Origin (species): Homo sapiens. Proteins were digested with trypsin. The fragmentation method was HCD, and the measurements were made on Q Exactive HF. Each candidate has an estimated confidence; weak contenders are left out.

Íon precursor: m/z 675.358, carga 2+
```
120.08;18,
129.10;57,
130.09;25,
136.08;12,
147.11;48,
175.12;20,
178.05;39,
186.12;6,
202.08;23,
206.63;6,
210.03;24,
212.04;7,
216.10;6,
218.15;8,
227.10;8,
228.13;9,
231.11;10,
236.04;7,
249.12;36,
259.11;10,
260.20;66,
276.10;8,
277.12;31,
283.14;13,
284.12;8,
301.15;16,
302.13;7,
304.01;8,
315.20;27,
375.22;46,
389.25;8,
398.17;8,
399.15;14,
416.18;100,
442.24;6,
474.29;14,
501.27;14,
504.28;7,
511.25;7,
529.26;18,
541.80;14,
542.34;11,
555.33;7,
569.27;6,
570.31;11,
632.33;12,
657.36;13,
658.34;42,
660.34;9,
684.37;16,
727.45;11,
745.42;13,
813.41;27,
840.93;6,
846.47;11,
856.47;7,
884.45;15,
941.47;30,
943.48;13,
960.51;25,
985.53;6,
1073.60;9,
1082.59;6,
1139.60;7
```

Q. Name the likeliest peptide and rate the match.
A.
#1 EFINTLQDNKK [almost certain]

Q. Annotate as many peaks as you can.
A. 129.10 -> y1-H2O; 147.11 -> y1; 249.12 -> a2; 277.12 -> b2; 960.51 -> y8; 130.09 -> y1-NH3; 120.08 -> immonium F; 943.48 -> y8-NH3; 745.42 -> y6; 632.33 -> y5; 846.47 -> y7; 259.11 -> b2-H2O; 1073.60 -> y9; 389.25 -> y3; 504.28 -> y4

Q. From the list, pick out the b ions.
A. b2.

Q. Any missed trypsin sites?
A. 1, C-terminal to K10.

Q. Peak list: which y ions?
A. y1, y3, y4, y5, y6, y7, y8 and y9.

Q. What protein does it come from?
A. Piwi-like protein 3 (PIWIL3, Q7Z3Z3), residues 438 to 448.